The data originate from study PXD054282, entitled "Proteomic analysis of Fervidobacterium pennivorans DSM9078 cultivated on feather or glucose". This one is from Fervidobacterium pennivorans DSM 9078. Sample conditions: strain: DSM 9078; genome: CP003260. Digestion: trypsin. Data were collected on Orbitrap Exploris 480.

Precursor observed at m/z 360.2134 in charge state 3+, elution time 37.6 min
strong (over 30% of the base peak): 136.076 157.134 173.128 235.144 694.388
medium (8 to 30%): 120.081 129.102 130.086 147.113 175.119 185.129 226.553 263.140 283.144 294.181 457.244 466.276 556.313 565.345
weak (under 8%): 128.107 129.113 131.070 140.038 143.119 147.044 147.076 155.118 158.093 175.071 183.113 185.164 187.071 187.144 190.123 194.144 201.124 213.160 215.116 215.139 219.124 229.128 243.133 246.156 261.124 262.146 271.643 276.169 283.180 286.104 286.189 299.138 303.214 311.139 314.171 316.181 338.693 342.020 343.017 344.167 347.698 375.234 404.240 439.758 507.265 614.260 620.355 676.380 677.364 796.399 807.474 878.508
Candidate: SIALEVYKR
Match probability: 99%
Mods: none
Theoretical neutral mass: 1077.6182 Da
Intensity explained: 63%
Backbone bonds with an ion: 7 of 8
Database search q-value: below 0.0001
Taxon: Fervidobacterium pennivorans
Precursor neutral mass: 1077.618 Da
Stretches of unproven order: S1-I2
Peak identities: 175.119 y1, 303.214 y2, 466.276 y3, 565.345 y4, 283.180 y4++, 694.388 y5, 347.698 y5++, 807.474 y6, 404.240 y6++, 878.508 y7, 439.758 y7++, 201.124 b2, 158.093 y1-NH3, 286.189 y2-NH3, 676.380 y5-H2O, 677.364 y5-NH3, 338.693 y5-H2O++, 183.113 b2-H2O, 173.128 a2, 157.134 int(IA-CO), 185.129 int(IA), 215.139 int(LE-CO), 235.144 int(VY-CO), 243.133 int(LE), 263.140 int(VY), 314.171 int(ALE), 129.113 imm(R), 136.076 imm(Y)